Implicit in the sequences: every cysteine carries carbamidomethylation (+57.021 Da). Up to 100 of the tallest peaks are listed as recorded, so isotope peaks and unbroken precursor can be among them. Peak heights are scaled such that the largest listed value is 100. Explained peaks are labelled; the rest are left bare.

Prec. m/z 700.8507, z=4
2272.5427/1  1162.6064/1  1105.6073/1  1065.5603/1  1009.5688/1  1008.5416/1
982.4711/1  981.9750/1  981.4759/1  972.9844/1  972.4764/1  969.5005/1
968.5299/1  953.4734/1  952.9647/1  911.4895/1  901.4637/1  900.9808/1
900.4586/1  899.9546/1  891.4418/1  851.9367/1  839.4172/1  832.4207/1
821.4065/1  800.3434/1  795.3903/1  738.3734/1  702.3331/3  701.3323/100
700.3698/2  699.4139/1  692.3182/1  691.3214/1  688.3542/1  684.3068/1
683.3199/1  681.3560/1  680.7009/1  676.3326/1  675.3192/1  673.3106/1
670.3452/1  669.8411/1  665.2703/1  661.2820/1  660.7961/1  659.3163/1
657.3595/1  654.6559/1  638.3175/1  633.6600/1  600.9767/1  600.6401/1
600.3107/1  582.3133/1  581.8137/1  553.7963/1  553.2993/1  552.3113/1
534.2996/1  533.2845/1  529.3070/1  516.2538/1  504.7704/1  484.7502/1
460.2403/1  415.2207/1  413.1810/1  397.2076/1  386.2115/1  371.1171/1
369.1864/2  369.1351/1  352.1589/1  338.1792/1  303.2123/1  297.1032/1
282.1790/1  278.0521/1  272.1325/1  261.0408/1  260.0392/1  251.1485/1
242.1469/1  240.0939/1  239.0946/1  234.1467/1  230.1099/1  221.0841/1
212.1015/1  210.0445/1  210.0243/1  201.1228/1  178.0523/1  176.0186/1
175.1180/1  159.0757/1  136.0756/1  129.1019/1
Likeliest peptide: unidentified
Neutral mass: 2799.374 Da

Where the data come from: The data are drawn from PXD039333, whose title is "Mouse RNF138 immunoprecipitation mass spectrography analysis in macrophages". Organism: Mus musculus. Sample details: strain: RAW264.7; material: macrophage cells; extract: co-immunoprecipitate, in-gel tryptic digest. Protein cleavage by trypsin. MS/MS on Q Exactive HF, fragmentation by HCD.